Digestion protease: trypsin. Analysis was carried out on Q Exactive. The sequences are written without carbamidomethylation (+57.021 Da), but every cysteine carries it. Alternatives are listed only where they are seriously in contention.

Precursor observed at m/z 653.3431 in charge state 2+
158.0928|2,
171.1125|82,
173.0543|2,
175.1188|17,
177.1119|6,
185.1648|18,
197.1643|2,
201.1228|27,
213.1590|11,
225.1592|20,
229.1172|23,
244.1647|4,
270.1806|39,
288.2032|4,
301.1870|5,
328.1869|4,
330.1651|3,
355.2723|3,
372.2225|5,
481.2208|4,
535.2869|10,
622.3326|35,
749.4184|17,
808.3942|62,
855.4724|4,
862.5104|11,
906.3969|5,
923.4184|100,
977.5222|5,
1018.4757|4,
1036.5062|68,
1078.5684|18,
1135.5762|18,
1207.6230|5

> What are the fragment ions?
923.4184 is y8, 171.1125 is b2, 1036.5062 is y9, 808.3942 is y7, 270.1806 is b3, 622.3326 is y5, 185.1648 is VL-CO internal, 1135.5762 is y10, 175.1188 is y1, 213.1590 is VL internal, 906.3969 is y8-NH3, 1018.4757 is b10, 328.1869 is VLD internal, 288.2032 is y2, 173.0543 is DG internal, 158.0928 is y1-NH3

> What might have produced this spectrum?
VAVLDGEGNYLR
Match probability: 99%
Likely also present: VETDLTLYAGPK/2 at m/z 653.85, with 229.1172 is b2, 244.1647 is y2, 301.1870 is y3, 330.1651 is b3, 372.2225 is y4, 535.2869 is y5, 749.4184 is y7, 1207.6230 is y11